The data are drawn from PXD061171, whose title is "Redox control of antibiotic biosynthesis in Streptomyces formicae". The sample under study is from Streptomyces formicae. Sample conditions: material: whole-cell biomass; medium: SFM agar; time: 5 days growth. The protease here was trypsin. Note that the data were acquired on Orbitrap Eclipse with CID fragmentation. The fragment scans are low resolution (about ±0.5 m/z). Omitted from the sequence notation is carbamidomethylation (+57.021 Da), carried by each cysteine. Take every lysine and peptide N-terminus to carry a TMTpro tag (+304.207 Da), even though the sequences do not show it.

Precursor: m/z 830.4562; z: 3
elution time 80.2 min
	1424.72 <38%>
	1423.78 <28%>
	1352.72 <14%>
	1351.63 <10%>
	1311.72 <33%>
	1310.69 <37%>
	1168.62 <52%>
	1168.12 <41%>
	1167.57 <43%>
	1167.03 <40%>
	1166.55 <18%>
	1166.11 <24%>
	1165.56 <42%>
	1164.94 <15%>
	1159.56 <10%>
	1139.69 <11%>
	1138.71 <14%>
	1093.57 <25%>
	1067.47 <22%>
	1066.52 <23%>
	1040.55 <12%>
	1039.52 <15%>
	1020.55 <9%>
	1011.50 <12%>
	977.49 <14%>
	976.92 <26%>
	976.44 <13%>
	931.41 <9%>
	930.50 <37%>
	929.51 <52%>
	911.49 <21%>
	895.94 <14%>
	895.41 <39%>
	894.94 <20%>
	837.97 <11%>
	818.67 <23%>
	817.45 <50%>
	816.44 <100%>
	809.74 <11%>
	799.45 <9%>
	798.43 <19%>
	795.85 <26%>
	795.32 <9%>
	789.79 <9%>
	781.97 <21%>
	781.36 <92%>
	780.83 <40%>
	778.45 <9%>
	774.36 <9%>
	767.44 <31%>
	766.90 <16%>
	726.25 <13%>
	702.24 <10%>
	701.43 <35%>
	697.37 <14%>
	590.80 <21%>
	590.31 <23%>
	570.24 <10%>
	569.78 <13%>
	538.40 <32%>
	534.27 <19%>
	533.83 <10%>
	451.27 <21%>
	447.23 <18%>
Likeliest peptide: GTAYTLQVGDLHIDYSK
Match confidence: almost certain, 99%
Theoretical neutral mass: 2488.3459 Da
Cleavages seen: 13 of 16
From protein: Glucose-6-phosphate isomerase (pgi, A0A291Q622)
Residues: 41-57
Organism: Streptomyces formicae
Observed mass: 2488.347 Da
Annotated peaks: y1 451.27, y6^2 533.83, b3 534.27, y2 538.40, b8^2 569.78, y7^2 590.31, b4 697.37, y3 701.43, y3 M+1 702.24, b12^2 780.83, y11^2 789.79, b5 798.43, y4 816.44, y4 M+1 817.45, b14^2 895.41, b6 911.49, y5 929.51, y5 M+1 930.50, b15^2 976.44, b7 1039.52, b7 M+1 1040.55, y6 1066.52, b8 1138.71, b8 M+1 1139.69, b10 1310.69, b10 M+1 1311.72, y9 1351.63, b11 1423.78